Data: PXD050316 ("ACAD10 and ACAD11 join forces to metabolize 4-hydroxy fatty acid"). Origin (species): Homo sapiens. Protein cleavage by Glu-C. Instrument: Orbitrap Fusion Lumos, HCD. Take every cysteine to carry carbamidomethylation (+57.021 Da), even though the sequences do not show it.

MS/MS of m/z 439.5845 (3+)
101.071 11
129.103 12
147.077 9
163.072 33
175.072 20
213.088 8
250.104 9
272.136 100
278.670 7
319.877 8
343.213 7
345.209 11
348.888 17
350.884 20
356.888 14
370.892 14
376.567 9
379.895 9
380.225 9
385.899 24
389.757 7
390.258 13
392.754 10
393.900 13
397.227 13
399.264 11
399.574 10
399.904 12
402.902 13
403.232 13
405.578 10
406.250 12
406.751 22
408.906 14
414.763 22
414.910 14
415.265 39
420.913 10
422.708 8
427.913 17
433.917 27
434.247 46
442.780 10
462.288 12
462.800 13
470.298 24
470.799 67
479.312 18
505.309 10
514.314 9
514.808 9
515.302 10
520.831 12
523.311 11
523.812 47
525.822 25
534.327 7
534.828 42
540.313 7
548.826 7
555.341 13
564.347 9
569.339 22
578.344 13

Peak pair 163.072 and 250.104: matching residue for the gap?
It works out to 87.032, which fits serine (S) (residue mass 87.032).

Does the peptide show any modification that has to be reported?
The answer is no.

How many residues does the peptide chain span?
12 residues.

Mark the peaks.
Imm-Q (101.07), y_2 (163.07), y_3 (250.10), b_2 (272.14), b_4 2+ (278.67), b_7 2+ (406.25), b_8 2+ (470.30), y_10 2+ (523.31), b_9 2+ (534.33)

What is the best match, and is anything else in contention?
1) RDKRLAAKQSSG - 0.99